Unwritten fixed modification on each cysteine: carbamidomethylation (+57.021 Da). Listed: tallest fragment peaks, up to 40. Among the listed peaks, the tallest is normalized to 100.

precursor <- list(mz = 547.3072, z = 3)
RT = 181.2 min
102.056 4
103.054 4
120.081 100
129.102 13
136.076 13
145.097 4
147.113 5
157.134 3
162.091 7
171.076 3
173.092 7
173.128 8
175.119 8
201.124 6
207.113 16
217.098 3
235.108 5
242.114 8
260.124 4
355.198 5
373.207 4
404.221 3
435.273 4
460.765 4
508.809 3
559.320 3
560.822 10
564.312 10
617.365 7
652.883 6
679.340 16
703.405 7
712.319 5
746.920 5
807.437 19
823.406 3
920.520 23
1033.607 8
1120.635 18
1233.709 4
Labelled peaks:
| m/z | ion |
|---|---|
| 175.12 | y(1) |
| 435.27 | y(3) |
| 564.31 | y(4) |
| 679.34 | y(5) |
| 807.44 | y(6) |
| 404.22 | y(6) 2+ |
| 920.52 | y(7) |
| 460.77 | y(7) 2+ |
| 1033.61 | y(8) |
| 1120.64 | y(9) |
| 560.82 | y(9) 2+ |
| 1233.71 | y(10) |
| 617.37 | y(10) 2+ |
| 652.88 | y(11) 2+ |
| 703.41 | y(12) 2+ |
| 746.92 | y(13) 2+ |
| 235.11 | b(2) |
| 217.10 | b(2)-H2O |
| 207.11 | a(2) |
| 145.10 | internal TA-CO |
| 173.09 | internal TA |
| 173.13 | internal LS-CO |
| 201.12 | internal LS |
| 242.11 | internal STA-H2O |
| 260.12 | internal STA |
| 373.21 | internal STAL |
| 102.06 | immonium E |
| 120.08 | immonium F |
First choice: FSTALSILKDEFLR (prob. 99%)
Chemical formula: C76H122N18O22
Explained intensity: 82%
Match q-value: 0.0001
Measured neutral mass: 1638.900 Da

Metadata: Digestion of the proteins employed trypsin. Measured on Q Exactive.